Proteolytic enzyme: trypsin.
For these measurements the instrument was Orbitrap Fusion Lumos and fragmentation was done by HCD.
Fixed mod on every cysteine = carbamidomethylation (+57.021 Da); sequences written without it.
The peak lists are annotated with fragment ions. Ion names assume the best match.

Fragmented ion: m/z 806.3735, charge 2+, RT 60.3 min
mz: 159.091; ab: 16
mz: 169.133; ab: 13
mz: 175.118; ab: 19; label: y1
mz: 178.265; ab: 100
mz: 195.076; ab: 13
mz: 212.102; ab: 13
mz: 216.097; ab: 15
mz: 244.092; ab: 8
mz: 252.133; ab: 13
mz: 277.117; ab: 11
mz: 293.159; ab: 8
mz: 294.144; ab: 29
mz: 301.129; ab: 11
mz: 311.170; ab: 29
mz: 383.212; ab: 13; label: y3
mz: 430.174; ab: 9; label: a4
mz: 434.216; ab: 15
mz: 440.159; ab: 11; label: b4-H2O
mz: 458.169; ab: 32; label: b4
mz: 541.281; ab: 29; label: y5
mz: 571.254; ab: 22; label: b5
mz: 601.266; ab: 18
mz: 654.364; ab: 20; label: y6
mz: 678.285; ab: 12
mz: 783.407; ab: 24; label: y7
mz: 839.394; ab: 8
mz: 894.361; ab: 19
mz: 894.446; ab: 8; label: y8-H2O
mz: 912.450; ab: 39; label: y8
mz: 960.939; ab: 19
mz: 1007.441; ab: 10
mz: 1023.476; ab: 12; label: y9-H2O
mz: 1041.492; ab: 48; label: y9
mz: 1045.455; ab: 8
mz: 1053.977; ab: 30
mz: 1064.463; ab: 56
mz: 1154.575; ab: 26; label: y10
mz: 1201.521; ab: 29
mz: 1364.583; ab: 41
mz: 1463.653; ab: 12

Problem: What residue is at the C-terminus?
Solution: R, arginine.

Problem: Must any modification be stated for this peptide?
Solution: Yes, the peptide carries cyclisation to pyroglutamate on the N-terminus.

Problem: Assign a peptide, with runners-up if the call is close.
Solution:
1. (pyro)-QMSQLEEELGTAHR, 99%

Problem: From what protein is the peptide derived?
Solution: PTPRF interacting protein alpha 3 (PPFIA3, A0A0A0MW11, Papio anubis), residues 262 to 275.

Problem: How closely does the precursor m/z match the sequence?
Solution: Computed m/z 806.3752, giving -2.1 ppm error.

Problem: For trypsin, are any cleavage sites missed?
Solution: No.